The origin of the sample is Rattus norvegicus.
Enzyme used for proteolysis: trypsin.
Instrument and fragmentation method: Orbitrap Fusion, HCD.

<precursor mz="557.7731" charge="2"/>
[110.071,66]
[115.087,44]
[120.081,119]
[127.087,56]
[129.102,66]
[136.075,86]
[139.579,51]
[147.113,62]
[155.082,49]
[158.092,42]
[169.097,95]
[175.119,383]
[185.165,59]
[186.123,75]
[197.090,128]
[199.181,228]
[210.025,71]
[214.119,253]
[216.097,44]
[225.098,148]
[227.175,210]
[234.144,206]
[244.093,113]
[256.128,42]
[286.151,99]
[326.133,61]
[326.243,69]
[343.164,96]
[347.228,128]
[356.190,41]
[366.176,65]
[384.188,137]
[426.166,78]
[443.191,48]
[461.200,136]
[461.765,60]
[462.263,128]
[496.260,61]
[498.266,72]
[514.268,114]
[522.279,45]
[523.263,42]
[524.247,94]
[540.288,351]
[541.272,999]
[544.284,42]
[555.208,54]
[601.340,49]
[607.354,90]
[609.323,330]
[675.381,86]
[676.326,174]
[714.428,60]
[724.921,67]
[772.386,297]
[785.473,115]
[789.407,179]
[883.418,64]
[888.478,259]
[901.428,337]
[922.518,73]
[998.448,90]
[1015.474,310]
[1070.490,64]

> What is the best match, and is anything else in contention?
1. VNEYFDISK: firm

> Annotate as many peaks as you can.
901.428 y7, 609.323 y5, 1015.474 y8, 772.386 y6, 214.119 b2, 234.144 y2, 347.228 y3, 197.090 b2-NH3, 120.081 immonium F, 343.164 b3, 998.448 y8-NH3, 136.075 immonium Y, 426.166 internal-YFD, 186.123 a2, 129.102 y1-H2O, 883.418 y7-H2O, 147.113 y1, 326.133 b3-NH3, 555.208 internal-EYFD

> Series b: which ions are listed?
b2 and b3.

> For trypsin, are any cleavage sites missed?
None present.